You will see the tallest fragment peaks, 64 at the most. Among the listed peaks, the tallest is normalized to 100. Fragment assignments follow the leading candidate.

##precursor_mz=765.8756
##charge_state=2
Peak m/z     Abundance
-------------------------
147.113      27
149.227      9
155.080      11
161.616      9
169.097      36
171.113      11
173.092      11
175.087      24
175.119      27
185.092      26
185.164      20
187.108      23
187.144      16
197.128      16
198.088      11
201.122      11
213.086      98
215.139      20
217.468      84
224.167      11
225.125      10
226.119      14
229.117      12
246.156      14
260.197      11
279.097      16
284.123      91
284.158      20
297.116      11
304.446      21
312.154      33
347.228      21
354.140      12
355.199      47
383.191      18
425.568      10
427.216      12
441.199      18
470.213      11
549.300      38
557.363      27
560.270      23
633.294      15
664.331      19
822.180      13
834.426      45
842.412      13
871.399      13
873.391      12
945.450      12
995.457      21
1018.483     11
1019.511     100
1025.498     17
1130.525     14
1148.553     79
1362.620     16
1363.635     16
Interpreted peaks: 147.113: y1 +K, 260.197: y2 +L, 347.228: y3 +S, 549.300: y4 +W(ox), 664.331: y5 +D, 834.426: y7 +GL, 1019.511: y9 +GQ, 1148.553: y10 +E, 169.097: b2 +AP, 284.123: b3 +D, 383.191: b4 +V, 355.199: a4, 312.154: PDV internal, 441.199: PDVE internal
Putative IDs: {"APDVEGQGLDW(ox)SLK": "probable, 90%"}
PTMs: oxidation on W11
Formula: C67H103N17O24
Theoretical neutral mass: 1529.7362 Da
Precursor error: +0.3 ppm
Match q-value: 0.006
Protein: Neuroblast differentiation-associated protein AHNAK (AHNAK, Q09666)
Protein positions: 1112-1125
Organism: Homo sapiens
Precursor neutral mass: 1529.737 Da
Order not shown by the fragments: A1-P2, G6-Q7, G8-L9

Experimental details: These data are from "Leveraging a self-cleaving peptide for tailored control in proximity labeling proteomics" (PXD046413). The sample was prepared from Homo sapiens. Sample details: material: cells; extract: streptavidin pull-down of biotinylated proteins. The proteins underwent trypsin digestion. Mass spectrometer used: Q Exactive HF. The software merged each recognised isotope cluster into one peak at charge 1.